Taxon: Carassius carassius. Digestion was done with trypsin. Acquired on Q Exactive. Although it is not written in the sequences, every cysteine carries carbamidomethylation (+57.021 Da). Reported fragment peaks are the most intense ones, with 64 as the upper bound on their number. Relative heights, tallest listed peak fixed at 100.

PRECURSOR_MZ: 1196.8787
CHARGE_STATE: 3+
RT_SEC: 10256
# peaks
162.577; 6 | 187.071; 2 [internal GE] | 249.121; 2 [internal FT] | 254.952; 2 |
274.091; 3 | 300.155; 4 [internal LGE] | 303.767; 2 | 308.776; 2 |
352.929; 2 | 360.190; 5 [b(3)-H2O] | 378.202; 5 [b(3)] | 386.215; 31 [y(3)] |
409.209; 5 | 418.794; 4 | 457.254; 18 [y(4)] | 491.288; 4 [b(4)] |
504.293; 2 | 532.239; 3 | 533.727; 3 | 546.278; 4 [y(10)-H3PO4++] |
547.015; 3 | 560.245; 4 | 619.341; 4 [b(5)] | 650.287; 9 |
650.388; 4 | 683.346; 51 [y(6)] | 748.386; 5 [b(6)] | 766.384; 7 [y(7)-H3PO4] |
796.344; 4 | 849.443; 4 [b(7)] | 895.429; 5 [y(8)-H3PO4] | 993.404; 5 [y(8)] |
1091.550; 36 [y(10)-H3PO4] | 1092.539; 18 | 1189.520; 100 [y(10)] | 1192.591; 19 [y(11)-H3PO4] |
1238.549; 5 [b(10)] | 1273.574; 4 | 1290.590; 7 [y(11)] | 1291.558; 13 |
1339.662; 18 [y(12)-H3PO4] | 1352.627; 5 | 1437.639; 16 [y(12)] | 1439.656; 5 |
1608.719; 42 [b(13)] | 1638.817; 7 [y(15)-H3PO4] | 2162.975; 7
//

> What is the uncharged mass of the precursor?
3587.614 Da = 3 × (m/z − 1.00728).

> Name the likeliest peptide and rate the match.
ITYIQETCDNLQEMLGELFTPVET[Phospho]PEAPNR (very high, 99%)

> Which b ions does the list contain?
b3, b4, b5, b6, b7, b10 and b13.